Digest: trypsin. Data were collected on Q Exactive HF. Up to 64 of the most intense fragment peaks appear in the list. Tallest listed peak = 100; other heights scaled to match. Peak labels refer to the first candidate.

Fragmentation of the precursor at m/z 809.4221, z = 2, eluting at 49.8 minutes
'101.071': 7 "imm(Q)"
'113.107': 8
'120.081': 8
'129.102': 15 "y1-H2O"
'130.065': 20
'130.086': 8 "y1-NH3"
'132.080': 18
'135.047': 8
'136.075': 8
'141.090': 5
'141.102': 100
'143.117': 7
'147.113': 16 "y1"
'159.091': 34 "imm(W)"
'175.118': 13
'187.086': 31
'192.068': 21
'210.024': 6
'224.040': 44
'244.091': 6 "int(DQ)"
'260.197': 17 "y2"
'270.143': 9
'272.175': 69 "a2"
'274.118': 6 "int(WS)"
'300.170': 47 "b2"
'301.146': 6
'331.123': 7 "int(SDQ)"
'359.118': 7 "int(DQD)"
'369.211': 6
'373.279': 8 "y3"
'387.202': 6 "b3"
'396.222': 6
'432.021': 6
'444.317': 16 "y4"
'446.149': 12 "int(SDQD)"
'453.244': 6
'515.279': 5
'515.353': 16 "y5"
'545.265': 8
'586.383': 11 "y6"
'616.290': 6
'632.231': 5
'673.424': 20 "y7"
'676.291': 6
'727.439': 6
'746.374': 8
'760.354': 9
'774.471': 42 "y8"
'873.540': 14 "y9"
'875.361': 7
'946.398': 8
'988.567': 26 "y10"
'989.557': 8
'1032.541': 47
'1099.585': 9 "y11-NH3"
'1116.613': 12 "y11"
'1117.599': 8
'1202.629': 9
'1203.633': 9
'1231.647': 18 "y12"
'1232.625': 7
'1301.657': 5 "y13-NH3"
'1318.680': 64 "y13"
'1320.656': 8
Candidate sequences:
- LWSDQDVTSAAALLK (prob. 0.90)
Chemical formula: C72H116N18O24 | Calculated monoisotopic mass: 1616.8410 Da | Error: -7.0 ppm | Precursor neutral mass: 1616.830 Da | Residues the ladder does not order: L1-W2